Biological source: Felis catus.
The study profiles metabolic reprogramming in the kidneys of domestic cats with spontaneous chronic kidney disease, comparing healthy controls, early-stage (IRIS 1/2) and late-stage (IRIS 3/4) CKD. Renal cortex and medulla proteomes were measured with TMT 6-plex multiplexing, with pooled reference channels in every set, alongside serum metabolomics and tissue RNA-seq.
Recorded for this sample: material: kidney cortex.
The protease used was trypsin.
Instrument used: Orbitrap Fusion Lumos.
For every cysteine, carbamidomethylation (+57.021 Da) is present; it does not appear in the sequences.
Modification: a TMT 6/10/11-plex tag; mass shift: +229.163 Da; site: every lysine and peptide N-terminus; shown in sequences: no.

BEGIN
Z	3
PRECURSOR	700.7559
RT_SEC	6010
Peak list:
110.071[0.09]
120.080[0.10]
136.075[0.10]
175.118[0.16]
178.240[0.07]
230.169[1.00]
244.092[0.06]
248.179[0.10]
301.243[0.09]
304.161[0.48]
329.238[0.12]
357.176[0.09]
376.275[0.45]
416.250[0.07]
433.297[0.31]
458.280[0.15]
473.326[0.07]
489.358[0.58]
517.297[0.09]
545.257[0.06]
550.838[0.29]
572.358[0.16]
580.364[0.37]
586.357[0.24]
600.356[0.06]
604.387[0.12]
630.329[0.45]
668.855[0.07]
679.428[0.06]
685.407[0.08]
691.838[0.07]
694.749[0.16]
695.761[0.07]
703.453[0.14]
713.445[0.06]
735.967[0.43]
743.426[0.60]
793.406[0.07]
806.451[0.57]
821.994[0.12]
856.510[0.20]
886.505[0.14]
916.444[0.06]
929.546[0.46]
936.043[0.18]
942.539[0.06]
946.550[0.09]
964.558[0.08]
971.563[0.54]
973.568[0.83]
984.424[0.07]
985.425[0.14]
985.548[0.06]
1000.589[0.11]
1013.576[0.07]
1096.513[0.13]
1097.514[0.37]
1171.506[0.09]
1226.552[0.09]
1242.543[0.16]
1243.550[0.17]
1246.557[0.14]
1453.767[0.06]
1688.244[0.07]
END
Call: VEGDLKAPEVDIK (confident, 99%)
Intensity explained: 44%
Backbone bonds with an ion: 10 of 12
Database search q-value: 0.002
Taxon: Felis catus
Measured neutral mass: 2099.246 Da
Residues whose order the peaks leave open: G3-D4, P8-E9
Assigned peaks: 376.275 -> y1 | 489.358 -> y2 | 604.387 -> y3 | 703.453 -> y4 | 929.546 -> y6 | 1000.589 -> y7 | 679.428 -> y8^2 | 735.967 -> y9^2 | 821.994 -> y11^2 | 886.505 -> y12^2 | 329.238 -> b1 | 458.280 -> b2 | 630.329 -> b4 | 550.838 -> b6^2 | 586.357 -> b7^2 | 806.451 -> b11^2 | 301.243 -> a1 | 694.749 -> precursor-H2O^3 | 230.169 -> cleaved tag